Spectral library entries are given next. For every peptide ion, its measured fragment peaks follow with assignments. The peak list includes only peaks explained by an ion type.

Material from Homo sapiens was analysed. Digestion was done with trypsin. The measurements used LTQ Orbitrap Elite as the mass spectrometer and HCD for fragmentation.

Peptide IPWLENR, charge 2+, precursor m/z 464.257
159.091 99 (imm. W)
175.118 56 (y1)
183.149 118 (a2)
211.144 66 (b2)
256.144 226 (PW-CO internal)
272.135 51 (y2-NH3)
284.138 255 (PW internal)
289.161 180 (y2)
350.674 62 (y5-NH3²⁺)
397.221 55 (b3)
399.197 15 (y6-NH3²⁺)
401.176 26 (y3-NH3)
407.713 692 (y6²⁺)
418.203 178 (y3)
514.257 25 (y4-NH3)
531.288 761 (y4)
700.341 33 (y5-NH3)
717.367 999 (y5)
814.419 368 (y6)
Estimated probability: 0.99